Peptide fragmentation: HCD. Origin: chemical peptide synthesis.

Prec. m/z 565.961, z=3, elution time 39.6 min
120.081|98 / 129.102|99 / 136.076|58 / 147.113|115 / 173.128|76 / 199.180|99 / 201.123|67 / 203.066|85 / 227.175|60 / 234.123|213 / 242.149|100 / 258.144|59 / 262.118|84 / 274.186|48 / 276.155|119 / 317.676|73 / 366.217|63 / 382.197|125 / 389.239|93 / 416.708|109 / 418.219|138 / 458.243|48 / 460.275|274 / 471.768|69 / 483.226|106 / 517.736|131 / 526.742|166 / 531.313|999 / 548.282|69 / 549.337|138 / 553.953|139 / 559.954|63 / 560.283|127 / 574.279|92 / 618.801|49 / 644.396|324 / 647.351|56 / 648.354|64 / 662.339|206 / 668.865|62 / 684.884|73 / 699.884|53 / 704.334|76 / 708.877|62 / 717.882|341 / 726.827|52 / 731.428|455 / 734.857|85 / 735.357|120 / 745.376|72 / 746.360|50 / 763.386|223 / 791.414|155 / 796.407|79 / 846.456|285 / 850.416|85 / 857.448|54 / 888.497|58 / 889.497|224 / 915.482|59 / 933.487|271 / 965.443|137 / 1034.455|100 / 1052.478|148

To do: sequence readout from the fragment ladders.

The 3+ precursor ion, m/z 565.961, has neutral mass 1694.861 Da.

From the C-terminus, the y series, with water plus one proton (19.018) as its origin:
y1 147.113: +128.095 = K
y2 276.155: +129.042 = E
y3 389.239: +113.084 = L/I
y4 460.275: +71.036 = A
y5 531.313: +71.038 = A
y6 644.396: +113.083 = L/I
y7 731.428: +87.032 = S
y8 846.456: +115.028 = D
y9 933.487: +87.031 = S
Intact peptide (MH+) less the final y ion: 762.38 = unidentified residues

The b series goes from the N-terminus, and its starting value is a proton (1.007):
b2 262.118: +261.111 = maybe F + N; order not shown
b3 418.219: +156.101 = R
b5 662.339: +244.120 = maybe F + P, or L/I + M; order not shown
b6 763.386: +101.047 = T
b7 850.416: +87.030 = S
b8 965.443: +115.027 = D
b9 1052.478: +87.035 = S

Putting the steps together: [261.111 Da]R[244.120 Da]TSDSLAALEK. This is not a full sequence. Leu and Ile weigh the same, so both are written L.

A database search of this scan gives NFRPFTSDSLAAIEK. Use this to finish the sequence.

NF weighs 261.111, for the gap of 261.111.
PF weighs 244.121, for the gap of 244.120.
Total: 1694.863 Da calculated, 1694.861 Da from the precursor.

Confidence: 0.99
Ions assigned: 147.11 y1; 276.16 y2; 389.24 y3; 460.28 y4; 531.31 y5; 644.40 y6; 731.43 y7; 366.22 y7++; 846.46 y8; 933.49 y9; 717.88 y13++; 791.41 y14++; 262.12 b2; 418.22 b3; 662.34 b5; 763.39 b6; 382.20 b6++; 850.42 b7; 965.44 b8; 483.23 b8++; 1052.48 b9; 526.74 b9++; 618.80 b11++; 129.10 y1-H2O; 258.14 y2-H2O; 915.48 y9-H2O; 458.24 y9-H2O++; 708.88 y13-H2O++; 745.38 b6-H2O; 746.36 b6-NH3; 416.71 b7-H2O++; 517.74 b9-H2O++; 574.28 b10-H2O++; 234.12 a2; 559.95 precursor-H2O+++; 560.28 precursor-NH3+++; 173.13 int SL-CO; 201.12 int SL; 203.07 int SD; 120.08 Imm-F